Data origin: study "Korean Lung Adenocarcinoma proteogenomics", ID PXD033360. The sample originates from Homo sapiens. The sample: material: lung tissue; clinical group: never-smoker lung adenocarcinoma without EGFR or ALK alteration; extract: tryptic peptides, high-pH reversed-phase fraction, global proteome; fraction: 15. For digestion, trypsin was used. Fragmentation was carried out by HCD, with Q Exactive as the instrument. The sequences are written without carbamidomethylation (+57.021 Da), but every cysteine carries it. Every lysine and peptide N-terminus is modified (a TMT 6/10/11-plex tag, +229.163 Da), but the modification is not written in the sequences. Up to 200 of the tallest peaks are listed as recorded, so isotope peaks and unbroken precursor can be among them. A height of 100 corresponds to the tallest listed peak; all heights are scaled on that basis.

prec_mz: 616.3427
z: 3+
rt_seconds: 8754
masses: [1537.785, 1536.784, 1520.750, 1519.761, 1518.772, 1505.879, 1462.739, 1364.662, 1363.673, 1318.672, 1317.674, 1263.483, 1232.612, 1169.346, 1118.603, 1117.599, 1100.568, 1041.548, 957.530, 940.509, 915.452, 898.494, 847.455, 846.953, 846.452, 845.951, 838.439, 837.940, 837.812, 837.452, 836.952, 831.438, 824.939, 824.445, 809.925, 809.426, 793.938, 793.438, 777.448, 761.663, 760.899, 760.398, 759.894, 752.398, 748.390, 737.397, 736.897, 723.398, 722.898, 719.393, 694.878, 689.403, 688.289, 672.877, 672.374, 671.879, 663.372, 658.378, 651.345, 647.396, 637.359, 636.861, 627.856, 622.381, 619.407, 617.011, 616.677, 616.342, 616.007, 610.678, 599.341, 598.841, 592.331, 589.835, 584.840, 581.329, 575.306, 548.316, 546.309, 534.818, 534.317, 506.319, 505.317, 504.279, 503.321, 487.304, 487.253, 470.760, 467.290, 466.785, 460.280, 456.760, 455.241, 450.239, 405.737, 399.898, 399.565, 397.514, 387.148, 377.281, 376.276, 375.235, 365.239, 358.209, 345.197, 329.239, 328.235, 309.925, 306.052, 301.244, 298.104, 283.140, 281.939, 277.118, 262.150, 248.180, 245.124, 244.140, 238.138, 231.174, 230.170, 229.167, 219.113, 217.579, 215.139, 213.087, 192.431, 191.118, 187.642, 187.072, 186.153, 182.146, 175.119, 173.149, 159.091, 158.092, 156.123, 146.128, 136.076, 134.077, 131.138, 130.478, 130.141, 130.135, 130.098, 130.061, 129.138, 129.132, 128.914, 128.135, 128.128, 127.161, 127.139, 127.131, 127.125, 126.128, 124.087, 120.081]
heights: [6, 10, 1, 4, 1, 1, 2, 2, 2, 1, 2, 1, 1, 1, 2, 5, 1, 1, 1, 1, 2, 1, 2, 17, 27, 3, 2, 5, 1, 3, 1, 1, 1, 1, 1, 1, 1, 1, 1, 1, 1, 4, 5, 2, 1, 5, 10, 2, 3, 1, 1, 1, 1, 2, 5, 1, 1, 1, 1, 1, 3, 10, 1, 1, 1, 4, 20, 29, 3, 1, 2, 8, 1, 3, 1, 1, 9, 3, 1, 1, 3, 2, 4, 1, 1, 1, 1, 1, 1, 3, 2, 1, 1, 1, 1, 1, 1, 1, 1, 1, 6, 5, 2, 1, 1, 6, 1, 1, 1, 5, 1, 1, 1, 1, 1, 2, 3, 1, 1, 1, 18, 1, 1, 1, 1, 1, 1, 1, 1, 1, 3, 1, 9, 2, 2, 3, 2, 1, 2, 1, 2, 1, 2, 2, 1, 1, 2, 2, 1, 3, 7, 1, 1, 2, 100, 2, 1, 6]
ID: VMDKYTFELSR (prob. 99%)
Theoretical neutral mass: 1846.0065 Da
Explained intensity: 65%
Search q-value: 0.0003
From protein: Vitamin D-binding protein (GC, P02774)
Location: 342-352
Observed mass: 1846.006 Da
Annotated peaks: 127.125 (reporter ion) | 616.342 (prec+++) | 616.677 (prec+++ iso1) | 230.170 (intact tag) | 636.861 (y8++) | 736.897 (b8++) | 175.119 (y1) | 575.306 (b3) | 598.841 (b6++) | 128.128 (reporter ion) | 329.239 (b1) | 120.081 (F immonium) | 672.374 (b7++) | 375.235 (y3) | 737.397 (b8++ iso1) | 759.894 (y10++) | 301.244 (a1) | 760.398 (y10++ iso1) | 617.011 (prec+++ iso2) | 548.316 (b5++) | 637.359 (y8++ iso1) | 245.124 (y2-NH3) | 589.835 (b6-H2O++) | 158.092 (y1-NH3) | 466.785 (b4++) | 128.135 (reporter ion) | 752.398 (y6) | 131.138 (reporter ion) | 126.128 (reporter ion) | 129.132 (reporter ion) | 127.131 (reporter ion) | 130.135 (reporter ion) | 672.877 (b7++ iso1) | 129.138 (reporter ion) | 460.280 (b2) | 130.141 (reporter ion) | 599.341 (b6++ iso1) | 136.076 (Y immonium) | 915.452 (y7) | 651.345 (y5) | 793.938 (b9++ iso1) | 262.150 (y2) | 504.279 (y4) | 1518.772 (y10) | 836.952 (b10++) | 358.209 (y3-NH3) | 793.438 (b9++) | 760.899 (y10++ iso2) | 663.372 (b7-H2O++) | 277.118 (int. FE) | 627.856 (y8-H2O++) | 467.290 (b4++ iso1) | 231.174 (intact tag iso1) | 487.253 (y4-NH3) | 244.140 (y2-H2O) | 127.139 (reporter ion)